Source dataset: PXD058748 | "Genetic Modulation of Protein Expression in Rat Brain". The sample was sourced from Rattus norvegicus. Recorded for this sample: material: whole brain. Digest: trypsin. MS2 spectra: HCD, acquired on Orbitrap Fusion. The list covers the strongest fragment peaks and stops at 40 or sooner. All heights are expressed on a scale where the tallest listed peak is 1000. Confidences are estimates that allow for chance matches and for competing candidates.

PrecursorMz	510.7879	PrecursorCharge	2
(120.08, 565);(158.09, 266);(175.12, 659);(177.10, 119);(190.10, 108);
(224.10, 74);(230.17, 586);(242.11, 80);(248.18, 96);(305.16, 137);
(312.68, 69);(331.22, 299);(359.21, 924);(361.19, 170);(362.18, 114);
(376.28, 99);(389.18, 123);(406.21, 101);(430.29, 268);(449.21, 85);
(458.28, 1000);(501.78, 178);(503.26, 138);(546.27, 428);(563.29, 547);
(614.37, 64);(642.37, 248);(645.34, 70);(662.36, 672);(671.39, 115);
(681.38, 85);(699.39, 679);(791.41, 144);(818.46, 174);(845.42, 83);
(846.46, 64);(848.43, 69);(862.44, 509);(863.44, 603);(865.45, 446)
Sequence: (tmt)-EVPSGFR
How sure: near certain
Mods: a TMT 6/10/11-plex tag on the N-terminus
Formula: C43[13C]4H74N11[15N]O13
Precursor mass error: +0.9 ppm
Matched intensity: 76%
Cleavages seen: 5 of 6
Order not fixed by the main ion series: P3-S4
Labelled peaks: imm(F) = 120.08, y1-NH3 = 158.09, y1 = 175.12, PSG-H2O internal = 224.10, intact tag = 230.17, PSG internal = 242.11, y2-NH3 = 305.16, a1 = 331.22, b1 = 359.21, y3-NH3 = 362.18, PSGF internal = 389.18, a2 = 430.29, y4-NH3 = 449.21, b2 = 458.28, p-H2O++ = 501.78, y5-NH3 = 546.27, y5 = 563.29, a4 = 614.37, b4 = 642.37, y6-NH3 = 645.34, y6 = 662.36, a5 = 671.39, b5-H2O = 681.38, b5 = 699.39, a6 = 818.46, b6 = 846.46